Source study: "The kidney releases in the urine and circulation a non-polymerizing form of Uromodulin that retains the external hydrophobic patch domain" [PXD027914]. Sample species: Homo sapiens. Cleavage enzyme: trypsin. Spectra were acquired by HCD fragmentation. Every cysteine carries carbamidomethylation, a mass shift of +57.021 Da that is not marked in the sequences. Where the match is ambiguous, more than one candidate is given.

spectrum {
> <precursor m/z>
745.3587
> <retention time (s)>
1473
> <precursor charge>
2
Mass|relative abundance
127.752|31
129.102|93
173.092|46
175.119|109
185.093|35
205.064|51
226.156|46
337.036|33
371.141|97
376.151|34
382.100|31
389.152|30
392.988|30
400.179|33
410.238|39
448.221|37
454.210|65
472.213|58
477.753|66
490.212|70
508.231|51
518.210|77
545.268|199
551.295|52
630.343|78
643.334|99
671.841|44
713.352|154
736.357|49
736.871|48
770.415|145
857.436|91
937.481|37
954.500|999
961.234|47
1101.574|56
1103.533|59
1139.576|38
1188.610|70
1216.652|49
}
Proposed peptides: {"M[Oxidation]GPSFPSPKPGSER": "99%"}
Chemical formula: C64H100N18O21S
Mass error: -0.2 ppm
Cleavages seen: 10 of 13
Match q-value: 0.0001
Source protein: Nectin-2 (NECTIN2, Q92692)
Location: 89-102
Protein's organism: Homo sapiens
Precursor neutral mass: 1488.703 Da
Labelled peaks:
y1+	175.12
y4+	448.22
y5+	545.27
y7+	770.42
y8+	857.44
y9+	954.50
y9++	477.75
y10+	1101.57
y10++	551.30
y11+	1188.61
y12++	643.33
y13++	671.84
b2+	205.06
b4+	389.15
y9-NH3+	937.48
b4-H2O+	371.14
b5-H2O+	518.21
prec-H2O++	736.36
internal PS	185.09
internal PK	226.16
internal PSPK	410.24